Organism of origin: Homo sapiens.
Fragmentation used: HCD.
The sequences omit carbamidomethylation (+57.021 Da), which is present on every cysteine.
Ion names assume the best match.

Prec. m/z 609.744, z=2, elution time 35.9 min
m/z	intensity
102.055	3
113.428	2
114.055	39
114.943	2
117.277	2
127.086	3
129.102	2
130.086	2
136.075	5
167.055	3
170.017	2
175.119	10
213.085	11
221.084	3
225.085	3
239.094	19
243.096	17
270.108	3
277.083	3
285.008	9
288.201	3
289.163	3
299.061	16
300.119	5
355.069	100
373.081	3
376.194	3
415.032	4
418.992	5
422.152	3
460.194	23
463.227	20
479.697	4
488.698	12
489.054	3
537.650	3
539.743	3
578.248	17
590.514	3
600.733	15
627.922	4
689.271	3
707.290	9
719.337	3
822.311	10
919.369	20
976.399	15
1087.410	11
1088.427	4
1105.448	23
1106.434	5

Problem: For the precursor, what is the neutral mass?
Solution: M = (m/z − 1.00728) × 2 = 1217.473 Da.

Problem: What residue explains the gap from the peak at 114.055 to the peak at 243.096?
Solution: The spacing of 129.041 matches glutamate (E), whose residue mass is 129.043.

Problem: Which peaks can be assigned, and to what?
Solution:
y1 +R: 175.12
y2 +N: 289.16
y3 +S: 376.19
y4 +S: 463.23
y5 +D: 578.25
y6 +E: 707.29
y7 +D: 822.31
y8 +P: 919.37
y8 2+: 460.19
y9 +G: 976.40
y9 2+: 488.70
y10 +E: 1105.45
b1 +[Acetyl]-A: 114.06
b2 +E: 243.10
b3 +G: 300.12
y6-H2O: 689.27
y9-H2O 2+: 479.70
y10-H2O: 1087.41
y10-NH3: 1088.43
b2-H2O: 225.09
p-H2O 2+: 600.73
int. PD: 213.09
int. GPD: 270.11
imm(E): 102.06

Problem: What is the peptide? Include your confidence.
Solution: [Acetyl]-AEGPDEDSSNR
ID confidence: 99%

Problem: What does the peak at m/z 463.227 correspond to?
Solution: m/z 463.227: y4, the last 4 residues (SSNR), charge 1+.